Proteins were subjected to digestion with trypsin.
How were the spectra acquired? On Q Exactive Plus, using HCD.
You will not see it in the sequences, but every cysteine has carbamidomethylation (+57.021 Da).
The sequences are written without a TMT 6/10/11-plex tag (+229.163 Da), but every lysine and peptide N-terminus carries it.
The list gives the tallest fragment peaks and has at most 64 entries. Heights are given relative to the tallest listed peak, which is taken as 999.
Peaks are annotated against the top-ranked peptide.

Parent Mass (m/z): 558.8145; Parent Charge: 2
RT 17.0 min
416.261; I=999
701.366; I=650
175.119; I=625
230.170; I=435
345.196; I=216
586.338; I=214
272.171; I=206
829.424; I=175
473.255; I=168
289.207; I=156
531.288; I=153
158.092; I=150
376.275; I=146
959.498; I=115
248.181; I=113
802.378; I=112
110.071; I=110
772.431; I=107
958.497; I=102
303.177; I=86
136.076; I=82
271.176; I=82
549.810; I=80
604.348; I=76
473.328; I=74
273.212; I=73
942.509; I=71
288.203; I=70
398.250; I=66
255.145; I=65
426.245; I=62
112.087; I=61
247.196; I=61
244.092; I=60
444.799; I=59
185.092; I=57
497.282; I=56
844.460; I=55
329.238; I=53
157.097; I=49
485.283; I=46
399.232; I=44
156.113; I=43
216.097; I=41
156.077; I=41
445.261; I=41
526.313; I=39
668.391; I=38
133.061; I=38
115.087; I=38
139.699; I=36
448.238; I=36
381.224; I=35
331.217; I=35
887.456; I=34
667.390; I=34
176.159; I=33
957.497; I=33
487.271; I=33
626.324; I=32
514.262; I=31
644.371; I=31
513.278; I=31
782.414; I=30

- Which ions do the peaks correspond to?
  y1 175.12 | y2 288.20 | y3 416.26 | y4 531.29 | y5 644.37 | y6 772.43 | b1 345.20 | b2 473.26 | b3 586.34 | b4 701.37 | b5 829.42 | b6 942.51 | y1-17 158.09 | y2-17 271.18 | y3-18 398.25 | y3-17 399.23 | y4-18 513.28 | y4-17 514.26 | a2 445.26 | prec-18(2+) 549.81 | N[+0.9840]Q-28 internal 216.10 | N[+0.9840]Q internal 244.09 | immonium R-17 112.09 | intact tag 230.17

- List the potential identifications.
  DQIN[+0.9840]QLR
Estimated confidence: 0.99